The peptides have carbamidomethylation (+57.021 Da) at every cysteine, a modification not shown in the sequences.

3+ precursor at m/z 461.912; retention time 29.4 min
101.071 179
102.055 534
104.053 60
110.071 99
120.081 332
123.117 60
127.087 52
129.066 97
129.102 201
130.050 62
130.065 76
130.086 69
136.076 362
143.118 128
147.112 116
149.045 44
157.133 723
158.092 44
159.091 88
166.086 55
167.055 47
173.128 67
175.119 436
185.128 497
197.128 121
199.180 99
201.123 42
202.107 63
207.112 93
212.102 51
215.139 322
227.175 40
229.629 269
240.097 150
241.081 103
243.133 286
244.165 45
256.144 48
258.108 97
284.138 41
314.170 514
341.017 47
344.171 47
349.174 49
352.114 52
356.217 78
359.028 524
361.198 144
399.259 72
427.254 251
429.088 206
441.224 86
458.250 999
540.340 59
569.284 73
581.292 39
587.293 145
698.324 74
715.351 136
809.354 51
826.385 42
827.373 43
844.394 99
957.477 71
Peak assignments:
- 175.119: y1
- 361.198: y2
- 458.250: y3
- 229.629: y3^2
- 587.293: y4
- 715.351: y5
- 844.394: y6
- 957.477: y7
- 185.128: b2
- 314.170: b3
- 427.254: b4
- 540.340: b5
- 158.092: y1-NH3
- 344.171: y2-NH3
- 441.224: y3-NH3
- 569.284: y4-H2O
- 698.324: y5-NH3
- 349.174: y5-H2O^2
- 826.385: y6-H2O
- 827.373: y6-NH3
- 157.133: a2
- 399.259: a4
- 199.180: II-CO internal
- 215.139: LE-CO internal
- 227.175: II internal
- 240.097: EQ-H2O internal
- 243.133: LE internal
- 256.144: PW-CO internal
- 258.108: EQ internal
- 284.138: PW internal
- 356.217: LEI internal
- 101.071: immonium Q
- 102.055: immonium E
- 159.091: immonium W
Interpretation: ALEIIEQEPWR
Match probability: 99%
Other candidates: -
Calculated monoisotopic mass: 1382.7194 Da | Share of listed intensity explained: 67% | Bond coverage: 9 of 10 | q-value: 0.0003 | Source protein: Putative 8-amino-7-oxononanoate synthase/2-amino-3-ketobutyrate coenzyme A ligase (Cst_c23550, L7VM73) | Organism: Thermoclostridium stercorarium | Observed mass: 1382.714 Da | Residues the ladder does not order: A1-L2

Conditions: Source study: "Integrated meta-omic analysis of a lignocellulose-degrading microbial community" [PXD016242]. A cellulose-degrading, methane-producing microbial consortium (SEM1b) enriched from a biogas reactor was grown on spruce cellulose and sampled over its life cycle at eight time points in triplicate flasks. Metaproteomics, with metatranscriptomics and metabolomics, was used to estimate absolute protein and RNA levels and protein-to-RNA ratios per population over time. Sample conditions: organism: SEM1b microbial consortium (Ruminiclostridium thermocellum, Coprothermobacter proteolyticus, Methanothermobacter thermautotrophicus and others); material: cells from culture; medium: spruce cellulose medium; time: 18 h. Digestion of the proteins employed trypsin. Acquisition: HCD on Q Exactive.